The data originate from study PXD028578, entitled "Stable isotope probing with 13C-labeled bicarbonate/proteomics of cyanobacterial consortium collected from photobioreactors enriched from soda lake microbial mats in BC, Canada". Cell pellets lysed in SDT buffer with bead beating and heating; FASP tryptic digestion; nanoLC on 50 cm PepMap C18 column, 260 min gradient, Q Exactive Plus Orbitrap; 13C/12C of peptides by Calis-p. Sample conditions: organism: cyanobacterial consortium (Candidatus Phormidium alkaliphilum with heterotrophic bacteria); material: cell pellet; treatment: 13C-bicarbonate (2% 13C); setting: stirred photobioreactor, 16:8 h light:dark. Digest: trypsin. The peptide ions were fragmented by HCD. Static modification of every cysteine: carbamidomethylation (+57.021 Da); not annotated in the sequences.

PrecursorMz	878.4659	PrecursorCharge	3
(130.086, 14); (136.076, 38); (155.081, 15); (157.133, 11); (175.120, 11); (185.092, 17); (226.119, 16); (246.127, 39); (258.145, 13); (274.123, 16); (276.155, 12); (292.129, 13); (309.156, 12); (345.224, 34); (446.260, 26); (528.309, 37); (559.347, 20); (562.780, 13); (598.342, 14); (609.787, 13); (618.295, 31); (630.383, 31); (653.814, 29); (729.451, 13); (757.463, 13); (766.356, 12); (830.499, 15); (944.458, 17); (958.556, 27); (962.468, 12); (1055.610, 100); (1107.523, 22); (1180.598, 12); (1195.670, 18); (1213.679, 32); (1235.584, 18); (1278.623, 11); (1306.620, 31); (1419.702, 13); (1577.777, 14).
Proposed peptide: CLNGLRETYQALGTPGSSVAVAIQK (strong, 90%)
PTMs: only the fixed ones
Calculated mass: 2632.3643 Da
Mass error: +4.4 ppm
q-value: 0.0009
Observed mass: 2632.376 Da
Order not shown by the fragments: C1-L2, N3-T8, G13-T14, P15-K25
Peak labels: b2 = 274.12; b8 = 944.46; b9 = 1107.52; b10 = 1235.58; b10^2+ = 618.30; b11 = 1306.62; b11^2+ = 653.81; b12 = 1419.70; b14 = 1577.78; y1-NH3 = 130.09; y2-NH3 = 258.15; b10-NH3^2+ = 609.79; a2 = 246.13; a11 = 1278.62; imm(Y) = 136.08